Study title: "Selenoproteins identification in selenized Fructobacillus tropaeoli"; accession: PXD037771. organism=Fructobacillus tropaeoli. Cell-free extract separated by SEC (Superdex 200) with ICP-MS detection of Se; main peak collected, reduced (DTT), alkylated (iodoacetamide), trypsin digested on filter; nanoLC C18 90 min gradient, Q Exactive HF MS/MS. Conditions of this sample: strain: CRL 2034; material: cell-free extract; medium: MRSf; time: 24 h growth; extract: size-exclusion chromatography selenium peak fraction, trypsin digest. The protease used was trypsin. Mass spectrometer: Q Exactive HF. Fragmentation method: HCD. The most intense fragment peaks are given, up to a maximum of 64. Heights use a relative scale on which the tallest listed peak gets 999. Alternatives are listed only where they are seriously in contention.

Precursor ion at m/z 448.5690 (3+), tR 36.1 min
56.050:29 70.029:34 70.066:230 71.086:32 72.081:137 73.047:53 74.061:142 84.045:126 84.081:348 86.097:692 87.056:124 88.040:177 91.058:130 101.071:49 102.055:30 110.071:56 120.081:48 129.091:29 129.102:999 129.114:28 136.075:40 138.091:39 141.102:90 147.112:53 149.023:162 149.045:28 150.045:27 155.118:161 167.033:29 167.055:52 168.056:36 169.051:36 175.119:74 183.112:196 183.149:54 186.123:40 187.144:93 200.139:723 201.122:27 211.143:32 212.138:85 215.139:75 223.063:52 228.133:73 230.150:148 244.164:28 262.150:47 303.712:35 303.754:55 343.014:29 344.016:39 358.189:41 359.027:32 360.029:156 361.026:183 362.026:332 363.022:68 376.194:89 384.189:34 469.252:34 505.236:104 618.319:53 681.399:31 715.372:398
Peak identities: y1 +R (175.119), y2 +S (262.150), y3 +N (376.194), y4 +E (505.236), y5 +L (618.319), y6 +P (715.372), y6++ (358.189), b2 +NL (228.133), a1 (87.056), a2 (200.139), imm. P (70.066), imm. T (74.061), imm. E-H2O (84.045), imm. K-NH3 (84.081), imm. L/I (86.097), imm. D (88.040), imm. E (102.055), imm. R (129.114)
Assignment: NLGDTKPLENSR [very strong]
PTMs: none
Formula: C55H94N18O21
Calculated mass: 1342.6841 Da
Explained intensity: 45%
Bonds covered: 7 of 11
Neutral mass: 1342.685 Da